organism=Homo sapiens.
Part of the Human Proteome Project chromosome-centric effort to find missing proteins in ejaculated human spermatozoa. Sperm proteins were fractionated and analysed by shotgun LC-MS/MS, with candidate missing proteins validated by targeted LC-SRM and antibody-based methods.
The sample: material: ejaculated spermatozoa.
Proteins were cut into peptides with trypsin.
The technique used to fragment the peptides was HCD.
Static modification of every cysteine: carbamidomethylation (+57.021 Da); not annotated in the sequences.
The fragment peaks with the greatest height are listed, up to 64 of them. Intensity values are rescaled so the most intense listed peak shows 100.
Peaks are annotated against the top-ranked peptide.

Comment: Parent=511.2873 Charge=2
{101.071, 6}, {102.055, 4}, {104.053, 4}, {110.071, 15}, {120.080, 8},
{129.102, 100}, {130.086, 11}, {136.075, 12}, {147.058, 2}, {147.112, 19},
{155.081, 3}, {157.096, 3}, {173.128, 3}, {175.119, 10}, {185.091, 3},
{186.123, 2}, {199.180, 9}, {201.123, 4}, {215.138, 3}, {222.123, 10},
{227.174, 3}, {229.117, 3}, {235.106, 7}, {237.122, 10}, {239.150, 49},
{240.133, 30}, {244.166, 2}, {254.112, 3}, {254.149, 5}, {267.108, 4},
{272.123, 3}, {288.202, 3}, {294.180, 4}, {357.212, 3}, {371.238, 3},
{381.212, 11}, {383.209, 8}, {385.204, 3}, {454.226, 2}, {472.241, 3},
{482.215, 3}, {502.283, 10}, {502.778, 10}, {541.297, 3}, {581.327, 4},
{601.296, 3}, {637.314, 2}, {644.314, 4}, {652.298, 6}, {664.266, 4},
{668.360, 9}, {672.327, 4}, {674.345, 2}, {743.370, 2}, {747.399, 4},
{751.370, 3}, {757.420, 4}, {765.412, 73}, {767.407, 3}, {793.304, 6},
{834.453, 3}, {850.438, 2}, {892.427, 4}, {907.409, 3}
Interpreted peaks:
y1 +K	147.112
y2 +F	294.180
y3 +S	381.212
y5 +SI	581.327
y6 +S	668.360
y7 +P	765.412
y7++	383.209
y1-H2O	129.102
y1-NH3	130.086
y7-H2O	747.399
b2-H2O	239.150
b2-NH3	240.133
a1	101.071
precursor-H2O++	502.283
precursor-NH3++	502.778
int. PS-CO	157.096
int. SI-CO	173.128
int. PS	185.091
int. SI	201.123
int. SF	235.106
int. PSS-H2O	254.112
int. PSS	272.123
int. PSSI	385.204
int. PSSIS	472.241
Imm-F	120.080
Proposed sequence: QKPSSISFK
ID confidence: near certain
Next best: n/a
Mods: none
Chemical formula: C46H76N12O14
Measured neutral mass: 1020.560 Da
Residues the ladder does not order: Q1-K2, S5-I6